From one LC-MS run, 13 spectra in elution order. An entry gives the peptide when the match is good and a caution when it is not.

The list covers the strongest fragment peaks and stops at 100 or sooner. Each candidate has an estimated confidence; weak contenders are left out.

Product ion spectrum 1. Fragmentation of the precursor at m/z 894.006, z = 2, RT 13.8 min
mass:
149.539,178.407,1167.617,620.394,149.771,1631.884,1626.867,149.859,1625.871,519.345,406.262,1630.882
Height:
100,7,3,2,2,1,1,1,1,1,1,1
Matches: {"(+304.21)-TLTPSTSSQEK(+304.21)": "85%", "none of these": "15%"}
Formula: C64[13C]14H133N15[15N]4O27
Calculated mass: 1785.9969 Da
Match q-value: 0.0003
Source protein: Aftiphilin (AFTPH, Q6ULP2)
Protein positions: 923-933
Measured neutral mass: 1785.997 Da
Fragment ions:
  406.26 b1
  519.35 b2
  620.39 b3
  1167.62 y8

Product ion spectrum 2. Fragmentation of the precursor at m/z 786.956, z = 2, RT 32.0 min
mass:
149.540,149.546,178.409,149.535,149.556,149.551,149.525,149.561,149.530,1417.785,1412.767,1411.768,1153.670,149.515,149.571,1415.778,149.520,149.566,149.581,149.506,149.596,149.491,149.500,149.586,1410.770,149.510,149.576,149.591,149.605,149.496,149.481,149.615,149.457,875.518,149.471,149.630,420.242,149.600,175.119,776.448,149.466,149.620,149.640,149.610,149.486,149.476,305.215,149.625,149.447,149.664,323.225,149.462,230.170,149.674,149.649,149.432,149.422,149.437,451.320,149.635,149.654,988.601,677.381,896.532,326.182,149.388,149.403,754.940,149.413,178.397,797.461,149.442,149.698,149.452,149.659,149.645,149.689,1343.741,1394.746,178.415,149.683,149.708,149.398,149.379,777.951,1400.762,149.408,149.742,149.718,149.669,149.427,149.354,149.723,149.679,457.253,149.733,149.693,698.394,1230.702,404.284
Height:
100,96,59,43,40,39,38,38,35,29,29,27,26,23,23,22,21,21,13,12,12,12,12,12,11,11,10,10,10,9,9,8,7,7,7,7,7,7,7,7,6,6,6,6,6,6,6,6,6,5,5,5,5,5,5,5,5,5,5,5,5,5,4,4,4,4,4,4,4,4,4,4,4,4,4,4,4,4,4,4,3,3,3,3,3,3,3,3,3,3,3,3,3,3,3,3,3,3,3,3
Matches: {"(+304.21)-DGSIVVIQNPAR": "85%", "none of these": "15%"}
Formula: C62[13C]7H118N18[15N]2O21
Calculated mass: 1571.8956 Da
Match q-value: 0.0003
Source protein: Cell adhesion molecule 4 (CADM4, Q8NFZ8)
Protein positions: 50-61
Measured neutral mass: 1571.897 Da
Fragment ions:
  175.12 y1
  305.22 tag ion
  326.18 y3-NH3
  420.24 b1
  457.25 y4
  677.38 b4
  698.39 y6
  776.45 b5
  777.95 parent-H2O(2+)
  797.46 y7
  875.52 b6
  896.53 y8
  988.60 b7
  1153.67 y11
  1230.70 b9

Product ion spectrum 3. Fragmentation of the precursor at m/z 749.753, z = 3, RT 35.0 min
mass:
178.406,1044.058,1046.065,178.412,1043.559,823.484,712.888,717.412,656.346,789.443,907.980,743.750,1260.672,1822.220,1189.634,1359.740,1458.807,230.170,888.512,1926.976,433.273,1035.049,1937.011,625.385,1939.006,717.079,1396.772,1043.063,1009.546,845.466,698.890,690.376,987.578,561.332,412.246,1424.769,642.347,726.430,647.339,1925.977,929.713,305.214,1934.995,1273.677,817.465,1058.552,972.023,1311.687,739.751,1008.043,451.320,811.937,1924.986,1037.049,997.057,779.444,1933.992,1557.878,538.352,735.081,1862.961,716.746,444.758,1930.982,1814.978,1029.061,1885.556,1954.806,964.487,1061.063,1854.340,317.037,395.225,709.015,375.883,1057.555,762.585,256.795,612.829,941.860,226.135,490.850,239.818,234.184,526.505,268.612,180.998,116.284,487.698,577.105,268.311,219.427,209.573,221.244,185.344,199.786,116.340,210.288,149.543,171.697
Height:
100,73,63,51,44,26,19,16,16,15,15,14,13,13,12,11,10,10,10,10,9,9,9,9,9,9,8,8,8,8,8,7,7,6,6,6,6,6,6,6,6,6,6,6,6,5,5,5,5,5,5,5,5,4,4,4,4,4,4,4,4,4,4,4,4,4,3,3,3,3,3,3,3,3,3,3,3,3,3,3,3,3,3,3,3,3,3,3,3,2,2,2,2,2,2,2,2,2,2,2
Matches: unassigned
Measured neutral mass: 2246.237 Da

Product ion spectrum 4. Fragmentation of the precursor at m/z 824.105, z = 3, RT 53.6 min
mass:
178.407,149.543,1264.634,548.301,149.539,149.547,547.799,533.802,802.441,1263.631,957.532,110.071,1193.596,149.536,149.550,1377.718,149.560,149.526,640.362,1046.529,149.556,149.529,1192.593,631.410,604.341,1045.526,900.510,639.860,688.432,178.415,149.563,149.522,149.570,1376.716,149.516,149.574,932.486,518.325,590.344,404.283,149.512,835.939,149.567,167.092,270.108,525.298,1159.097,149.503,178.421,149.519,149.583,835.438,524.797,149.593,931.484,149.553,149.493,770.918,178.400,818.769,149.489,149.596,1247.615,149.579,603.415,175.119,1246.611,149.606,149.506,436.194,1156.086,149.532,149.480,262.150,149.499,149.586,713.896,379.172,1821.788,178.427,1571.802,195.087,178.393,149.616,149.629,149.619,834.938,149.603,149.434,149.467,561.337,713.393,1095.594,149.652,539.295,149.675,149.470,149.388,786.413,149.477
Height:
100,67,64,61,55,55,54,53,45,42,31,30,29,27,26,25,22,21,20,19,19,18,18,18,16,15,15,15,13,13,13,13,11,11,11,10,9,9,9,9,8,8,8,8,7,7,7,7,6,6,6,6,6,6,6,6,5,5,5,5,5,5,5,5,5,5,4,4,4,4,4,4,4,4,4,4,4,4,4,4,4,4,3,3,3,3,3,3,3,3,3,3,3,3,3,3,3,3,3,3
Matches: {"(+304.21)-VGGIGPDGHIAFNEPGSSLVSR": "99%"}
Formula: C102[13C]7H173N29[15N]2O34
Calculated mass: 2469.2937 Da
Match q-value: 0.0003
Measured neutral mass: 2469.293 Da
Fragment ions:
  110.07 H immonium
  175.12 y1
  262.15 y2
  270.11 internal GPD
  404.28 b1
  518.33 b3
  547.80 b9(2+)
  548.30 b9(2+) iso1
  561.34 y5
  603.42 a4
  604.34 b10(2+)
  631.41 b4
  639.86 b11(2+)
  640.36 b11(2+) iso1
  688.43 b5
  713.39 b12(2+)
  713.90 b12(2+) iso1
  802.44 y8
  834.94 b14(2+)
  835.44 b14(2+) iso1
  835.94 b14(2+) iso2
  900.51 b7
  931.48 y9
  957.53 b8
  1045.53 y10
  1046.53 y10 iso1
  1192.59 y11
  1246.61 y12-NH3
  1247.62 y12-NH3 iso1
  1263.63 y12
  1264.63 y12 iso1
  1376.72 y13

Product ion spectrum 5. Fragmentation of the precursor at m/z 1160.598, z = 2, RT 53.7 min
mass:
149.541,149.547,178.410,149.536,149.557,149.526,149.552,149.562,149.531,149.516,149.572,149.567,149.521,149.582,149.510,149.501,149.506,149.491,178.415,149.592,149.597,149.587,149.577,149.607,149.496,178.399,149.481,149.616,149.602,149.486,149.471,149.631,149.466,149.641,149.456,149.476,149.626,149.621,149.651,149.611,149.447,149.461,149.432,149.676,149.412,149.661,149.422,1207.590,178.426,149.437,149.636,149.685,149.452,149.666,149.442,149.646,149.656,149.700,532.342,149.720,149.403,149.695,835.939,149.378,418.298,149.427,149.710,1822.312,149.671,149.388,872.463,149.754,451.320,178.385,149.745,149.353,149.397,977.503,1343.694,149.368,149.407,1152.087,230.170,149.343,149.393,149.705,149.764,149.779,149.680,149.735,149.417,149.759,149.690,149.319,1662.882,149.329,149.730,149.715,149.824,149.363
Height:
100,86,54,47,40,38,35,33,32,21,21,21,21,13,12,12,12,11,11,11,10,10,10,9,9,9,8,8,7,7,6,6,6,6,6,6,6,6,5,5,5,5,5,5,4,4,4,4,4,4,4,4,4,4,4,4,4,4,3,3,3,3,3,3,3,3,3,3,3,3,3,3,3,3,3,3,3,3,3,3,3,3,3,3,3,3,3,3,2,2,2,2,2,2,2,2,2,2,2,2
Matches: unassigned
Measured neutral mass: 2319.181 Da

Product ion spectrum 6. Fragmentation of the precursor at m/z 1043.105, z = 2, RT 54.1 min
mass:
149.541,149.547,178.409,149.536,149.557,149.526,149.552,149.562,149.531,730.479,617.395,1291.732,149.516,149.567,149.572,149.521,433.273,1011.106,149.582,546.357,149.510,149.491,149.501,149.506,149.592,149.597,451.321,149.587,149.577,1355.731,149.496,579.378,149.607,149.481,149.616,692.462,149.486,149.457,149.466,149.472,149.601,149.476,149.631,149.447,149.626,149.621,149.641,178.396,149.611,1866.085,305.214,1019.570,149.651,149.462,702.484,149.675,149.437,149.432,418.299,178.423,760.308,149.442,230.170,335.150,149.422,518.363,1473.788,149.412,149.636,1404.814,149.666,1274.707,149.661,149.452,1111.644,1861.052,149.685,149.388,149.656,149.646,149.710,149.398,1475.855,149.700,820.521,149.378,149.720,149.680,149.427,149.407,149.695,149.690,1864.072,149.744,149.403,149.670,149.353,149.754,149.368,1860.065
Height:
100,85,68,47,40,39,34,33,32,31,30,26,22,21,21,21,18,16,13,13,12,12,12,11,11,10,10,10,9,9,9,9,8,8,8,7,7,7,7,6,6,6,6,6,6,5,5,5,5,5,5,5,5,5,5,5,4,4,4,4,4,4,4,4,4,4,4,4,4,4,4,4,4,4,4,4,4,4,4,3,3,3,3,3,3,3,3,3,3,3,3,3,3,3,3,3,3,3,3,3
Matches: {"(+304.21)-QIALPM(+15.99)YQQLQK(+304.21)": "90%"}
Formula: C82[13C]14H159N19[15N]4O25S
Calculated mass: 2084.1949 Da
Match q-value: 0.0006
Source protein: BRCA2 and CDKN1A-interacting protein (BCCIP, Q9P287)
Protein positions: 190-201
Measured neutral mass: 2084.195 Da
Fragment ions:
  305.21 tag ion
  433.27 b1
  451.32 y1
  518.36 a2
  546.36 b2
  579.38 y2
  617.40 b3
  692.46 y3
  702.48 a4
  730.48 b4
  820.52 y4
  1011.11 parent-CH4SO(2+)
  1111.64 y6
  1291.73 y8-CH4SO
  1355.73 y8
  1404.81 y9-CH4SO
  1475.86 y10-CH4SO

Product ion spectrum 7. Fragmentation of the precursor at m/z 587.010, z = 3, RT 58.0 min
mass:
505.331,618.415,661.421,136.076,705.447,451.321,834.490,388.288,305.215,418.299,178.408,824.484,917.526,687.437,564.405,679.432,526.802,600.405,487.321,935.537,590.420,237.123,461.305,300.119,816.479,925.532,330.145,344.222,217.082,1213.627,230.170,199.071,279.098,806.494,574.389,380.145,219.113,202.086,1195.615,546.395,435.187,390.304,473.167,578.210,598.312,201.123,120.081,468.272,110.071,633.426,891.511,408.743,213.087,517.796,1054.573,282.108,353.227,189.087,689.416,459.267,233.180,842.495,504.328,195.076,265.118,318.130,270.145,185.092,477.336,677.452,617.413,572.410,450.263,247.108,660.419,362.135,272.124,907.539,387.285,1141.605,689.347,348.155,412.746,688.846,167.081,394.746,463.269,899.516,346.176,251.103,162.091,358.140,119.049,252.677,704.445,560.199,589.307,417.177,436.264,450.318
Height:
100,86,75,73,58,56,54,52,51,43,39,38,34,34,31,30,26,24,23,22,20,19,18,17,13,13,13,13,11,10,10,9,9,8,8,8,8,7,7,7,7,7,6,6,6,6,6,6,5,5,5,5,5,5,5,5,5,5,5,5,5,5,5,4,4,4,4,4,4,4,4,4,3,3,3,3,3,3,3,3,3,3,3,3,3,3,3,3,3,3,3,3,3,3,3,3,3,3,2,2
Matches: {"(+304.21)-LSISETYD(-18.01)LK(+304.21)": "80%", "(+304.21)-LSISET(-18.01)YDLK(+304.21)": "5%"}
The peaks do not settle the modification site.
Source protein: Alpha-1-antiproteinase (SERPINA1, P34955)
Protein positions: 313-322
Measured neutral mass: 1758.008 Da
Fragment ions, taking the likeliest candidate:
  136.08 Y immonium
  189.09 internal SE-CO
  199.07 internal SE-H2O
  201.12 internal SI
  217.08 internal SE
  237.12 internal TY-CO
  247.11 internal TY-H2O
  265.12 internal TY
  300.12 internal SET-H2O
  305.22 tag ion
  318.13 internal SET
  362.14 internal TYD(-18.01)
  390.30 a1
  412.75 y4(2+)
  418.30 b1
  451.32 y1
  463.27 y5(2+)
  477.34 a2
  487.32 b2-H2O
  505.33 b2
  546.40 y2-H2O
  564.41 y2
  590.42 a3
  600.41 b3-H2O
  618.42 b3
  661.42 y3
  677.45 a4
  687.44 b4-H2O
  705.45 b4
  806.49 a5
  816.48 b5-H2O
  824.48 y4
  834.49 b5
  907.54 a6
  917.53 b6-H2O
  925.53 y5
  935.54 b6
  1054.57 y6
  1141.61 y7
  1195.62 b8

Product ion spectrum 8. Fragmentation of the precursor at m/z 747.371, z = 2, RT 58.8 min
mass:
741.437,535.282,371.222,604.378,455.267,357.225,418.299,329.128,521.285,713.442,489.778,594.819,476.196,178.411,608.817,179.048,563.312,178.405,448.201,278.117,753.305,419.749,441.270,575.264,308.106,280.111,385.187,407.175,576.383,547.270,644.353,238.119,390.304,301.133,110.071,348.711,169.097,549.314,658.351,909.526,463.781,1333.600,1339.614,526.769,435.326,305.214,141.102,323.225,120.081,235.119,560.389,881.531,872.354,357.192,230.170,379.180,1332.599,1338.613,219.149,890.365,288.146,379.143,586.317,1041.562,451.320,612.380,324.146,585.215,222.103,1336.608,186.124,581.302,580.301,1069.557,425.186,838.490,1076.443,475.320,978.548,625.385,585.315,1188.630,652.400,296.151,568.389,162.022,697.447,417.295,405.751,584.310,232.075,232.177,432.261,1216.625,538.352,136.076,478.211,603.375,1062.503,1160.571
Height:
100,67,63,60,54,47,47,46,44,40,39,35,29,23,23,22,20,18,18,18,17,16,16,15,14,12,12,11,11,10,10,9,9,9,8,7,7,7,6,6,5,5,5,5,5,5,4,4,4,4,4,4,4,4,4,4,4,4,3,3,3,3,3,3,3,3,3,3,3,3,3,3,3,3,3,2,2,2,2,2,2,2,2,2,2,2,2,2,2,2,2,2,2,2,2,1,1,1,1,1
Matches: {"(+304.21)-LWHPAC(+57.02)FVC(+57.02)": "99%"}
Formula: C63[13C]7H101N15[15N]2O15S2
Calculated mass: 1492.7280 Da
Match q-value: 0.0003
Source protein: Testin (TES, Q9UGI8)
Protein positions: 260-268
Measured neutral mass: 1492.727 Da
Fragment ions:
  110.07 H immonium
  120.08 F immonium
  141.10 internal PA-CO
  169.10 internal PA
  179.05 y1
  232.08 internal AC(+57.02)
  235.12 internal HP
  278.12 y2
  280.11 internal C(+57.02)F-CO
  296.15 internal WH-CO
  305.21 tag ion
  308.11 internal C(+57.02)F
  324.15 internal WH
  329.13 internal PAC(+57.02)
  379.14 internal AC(+57.02)F
  390.30 a1
  407.18 y3-H2O
  418.30 b1
  419.75 b4(2+)
  425.19 y3
  455.27 b5(2+)
  476.20 internal PAC(+57.02)F
  478.21 internal AC(+57.02)FV
  535.28 b6(2+)
  575.26 internal PAC(+57.02)FV
  576.38 a2
  585.22 y4
  604.38 b2
  608.82 b7(2+)
  658.35 b8(2+)
  713.44 a3
  741.44 b3
  753.31 y6
  838.49 b4
  881.53 a5
  890.37 y7
  909.53 b5
  1041.56 a6
  1069.56 b6
  1076.44 y8
  1188.63 a7
  1216.63 b7

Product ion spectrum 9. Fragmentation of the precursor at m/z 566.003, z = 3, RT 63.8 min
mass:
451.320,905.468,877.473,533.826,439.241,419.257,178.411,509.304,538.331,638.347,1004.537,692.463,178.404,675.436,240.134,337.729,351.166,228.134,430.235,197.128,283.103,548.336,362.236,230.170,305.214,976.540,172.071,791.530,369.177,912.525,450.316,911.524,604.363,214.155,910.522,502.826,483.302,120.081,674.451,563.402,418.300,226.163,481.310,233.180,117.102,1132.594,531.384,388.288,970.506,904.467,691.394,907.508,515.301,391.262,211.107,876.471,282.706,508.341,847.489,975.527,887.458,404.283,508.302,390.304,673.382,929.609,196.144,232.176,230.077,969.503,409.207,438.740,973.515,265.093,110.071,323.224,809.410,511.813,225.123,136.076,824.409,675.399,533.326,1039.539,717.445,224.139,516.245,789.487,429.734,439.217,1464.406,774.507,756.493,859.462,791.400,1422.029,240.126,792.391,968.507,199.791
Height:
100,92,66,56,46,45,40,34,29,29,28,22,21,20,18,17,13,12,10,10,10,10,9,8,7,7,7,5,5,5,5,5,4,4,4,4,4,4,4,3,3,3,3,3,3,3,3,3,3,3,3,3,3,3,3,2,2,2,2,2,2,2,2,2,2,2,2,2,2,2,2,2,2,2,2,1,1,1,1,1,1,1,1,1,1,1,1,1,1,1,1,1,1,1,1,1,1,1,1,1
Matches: {"(+304.21)-GFED(-18.01)GIVQLK(+304.21)": "85%", "none of these": "15%"}
Formula: C66[13C]14H128N14[15N]4O21
Calculated mass: 1694.9853 Da
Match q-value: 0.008
Source protein: NFU1 iron-sulfur cluster scaffold homolog, mitochondrial (NFU1, Q9UMS0)
Protein positions: 196-205
Measured neutral mass: 1694.987 Da
Fragment ions:
  120.08 F immonium
  226.16 y1(2+)
  282.71 y2(2+)
  305.21 tag ion
  362.24 b1
  451.32 y1
  481.31 a2
  509.30 b2
  638.35 b3
  674.45 y3-H2O
  675.44 y3-NH3
  692.46 y3
  774.51 y4-NH3
  791.53 y4
  792.39 b5
  877.47 a6
  887.46 b6-H2O
  905.47 b6
  976.54 a7
  1004.54 b7
  1132.59 b8

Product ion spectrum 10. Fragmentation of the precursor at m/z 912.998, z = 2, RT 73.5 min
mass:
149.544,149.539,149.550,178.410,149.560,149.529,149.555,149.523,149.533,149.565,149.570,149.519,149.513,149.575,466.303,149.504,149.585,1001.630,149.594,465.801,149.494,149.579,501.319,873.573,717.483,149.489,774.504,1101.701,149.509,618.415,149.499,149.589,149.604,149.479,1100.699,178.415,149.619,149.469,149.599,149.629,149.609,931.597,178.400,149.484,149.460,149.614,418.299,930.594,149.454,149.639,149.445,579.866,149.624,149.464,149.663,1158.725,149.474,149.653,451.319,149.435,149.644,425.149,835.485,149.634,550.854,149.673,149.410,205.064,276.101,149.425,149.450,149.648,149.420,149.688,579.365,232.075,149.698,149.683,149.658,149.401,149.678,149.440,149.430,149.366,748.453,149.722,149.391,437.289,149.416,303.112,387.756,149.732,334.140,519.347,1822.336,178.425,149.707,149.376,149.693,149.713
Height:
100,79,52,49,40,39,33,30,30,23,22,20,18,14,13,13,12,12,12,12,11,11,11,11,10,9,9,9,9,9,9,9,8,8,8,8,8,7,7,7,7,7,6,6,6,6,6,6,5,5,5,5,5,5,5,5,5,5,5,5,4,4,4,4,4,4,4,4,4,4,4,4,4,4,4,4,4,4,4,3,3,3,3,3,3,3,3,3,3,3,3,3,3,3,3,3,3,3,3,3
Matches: {"(+304.21)-ITVVGVGAVGM(+15.99)AC(+57.02)AIS": "90%"}
Formula: C72[13C]7H138N18[15N]2O24S2
Calculated mass: 1823.9810 Da
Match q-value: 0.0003
Source protein: L-lactate dehydrogenase A chain (LDHA, P00338)
Protein positions: 23-38
Measured neutral mass: 1823.981 Da
Fragment ions:
  418.30 b1
  519.35 b2
  618.42 b3
  717.48 b4
  774.50 b5
  873.57 b6
  930.59 b7
  1001.63 b8
  1100.70 b9
  1101.70 b9 iso1

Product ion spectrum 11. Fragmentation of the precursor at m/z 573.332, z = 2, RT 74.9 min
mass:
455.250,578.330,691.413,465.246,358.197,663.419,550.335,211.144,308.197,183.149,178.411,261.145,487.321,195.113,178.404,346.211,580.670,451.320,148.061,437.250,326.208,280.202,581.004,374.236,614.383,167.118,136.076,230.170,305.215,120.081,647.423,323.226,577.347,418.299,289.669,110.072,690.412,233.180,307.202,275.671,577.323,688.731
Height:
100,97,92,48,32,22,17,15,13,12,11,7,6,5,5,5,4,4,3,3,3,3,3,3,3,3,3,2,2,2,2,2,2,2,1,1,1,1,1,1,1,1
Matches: unidentified
Measured neutral mass: 1144.649 Da

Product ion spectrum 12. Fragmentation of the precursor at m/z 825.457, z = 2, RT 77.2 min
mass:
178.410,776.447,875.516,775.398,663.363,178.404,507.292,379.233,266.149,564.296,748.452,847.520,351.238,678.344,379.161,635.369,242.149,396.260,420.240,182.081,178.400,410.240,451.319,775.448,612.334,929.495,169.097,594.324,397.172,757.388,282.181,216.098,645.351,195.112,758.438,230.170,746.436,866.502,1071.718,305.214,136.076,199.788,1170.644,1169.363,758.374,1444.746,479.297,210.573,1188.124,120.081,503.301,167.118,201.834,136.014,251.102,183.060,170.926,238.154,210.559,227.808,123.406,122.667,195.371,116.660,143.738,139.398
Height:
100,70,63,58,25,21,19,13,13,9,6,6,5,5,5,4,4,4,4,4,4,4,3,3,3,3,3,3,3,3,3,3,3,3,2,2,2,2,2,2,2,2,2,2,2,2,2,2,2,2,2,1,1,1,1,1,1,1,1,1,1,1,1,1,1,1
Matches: {"(+304.21)-DGSVLVPPALQSY": "99%"}
Formula: C69[13C]7H121N15[15N]2O23
Calculated mass: 1648.8997 Da
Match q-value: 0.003
Source protein: Serine--tRNA ligase, mitochondrial (SARS2, Q9NP81)
Protein positions: 472-484
Measured neutral mass: 1648.899 Da
Fragment ions:
  136.08 Y immonium
  167.12 internal PP-CO
  169.10 internal PA
  182.08 y1
  195.11 internal PP
  216.10 internal QS
  242.15 internal LQ
  251.10 y2-H2O
  266.15 internal PPA
  282.18 internal PAL
  305.21 tag ion
  379.16 y3-H2O
  379.23 internal PPAL
  397.17 y3
  410.24 internal PALQ
  420.24 b1
  507.29 internal PPALQ
  564.30 b3
  594.32 internal PPALQS
  635.37 a4
  645.35 b4-H2O
  663.36 b4
  678.34 y6
  748.45 a5
  757.39 y7-H2O
  758.37 y7-NH3
  758.44 b5-H2O
  775.40 y7
  776.45 b5
  847.52 a6
  875.52 b6

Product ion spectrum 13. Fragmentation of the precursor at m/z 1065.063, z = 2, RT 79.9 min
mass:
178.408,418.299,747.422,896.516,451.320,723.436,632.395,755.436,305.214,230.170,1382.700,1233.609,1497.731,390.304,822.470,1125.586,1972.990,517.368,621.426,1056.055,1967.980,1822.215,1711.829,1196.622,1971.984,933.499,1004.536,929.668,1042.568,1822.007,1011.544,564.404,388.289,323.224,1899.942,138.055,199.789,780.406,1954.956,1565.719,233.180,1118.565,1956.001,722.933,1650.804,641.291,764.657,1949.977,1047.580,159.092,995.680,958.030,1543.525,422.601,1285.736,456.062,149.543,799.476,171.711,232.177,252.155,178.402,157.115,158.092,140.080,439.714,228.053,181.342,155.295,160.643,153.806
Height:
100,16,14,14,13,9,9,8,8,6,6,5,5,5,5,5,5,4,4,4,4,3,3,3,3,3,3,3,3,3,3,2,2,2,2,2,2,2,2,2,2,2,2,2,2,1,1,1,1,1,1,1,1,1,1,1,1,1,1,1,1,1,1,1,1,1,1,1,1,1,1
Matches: {"(+304.21)-IVDDWANDGW(+31.99)GLK(+304.21)": "90%"}
Formula: C84[13C]14H147N19[15N]4O29
Calculated mass: 2128.1086 Da
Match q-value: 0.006
Source protein: Calnexin (CANX, P27824)
Protein positions: 446-458
Measured neutral mass: 2128.111 Da
Fragment ions:
  159.09 W immonium
  305.21 tag ion
  390.30 a1
  418.30 b1
  451.32 y1
  517.37 b2
  564.40 y2
  621.43 y3
  632.40 b3
  747.42 b4
  822.47 y4-NH3
  896.52 y5
  933.50 b5
  1004.54 b6
  1011.54 y6
  1056.06 parent-H2O(2+)
  1125.59 y7
  1196.62 y8
  1233.61 b8
  1382.70 y9
  1497.73 y10
  1565.72 b11
  1711.83 y12

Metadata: Source organism: Homo sapiens. Sample conditions: strain: HCT116; material: cell lysate; extract: soluble fraction after 48-58 °C heat gradient; multiplexed treatments: water control, O-acetyl-ADP-ribose, ADP-ribose, nicotinamide, NAD, AMP (1 mM each). Enzymatic digestion was performed using trypsin. Instrument: Orbitrap Fusion Lumos; fragmentation: HCD.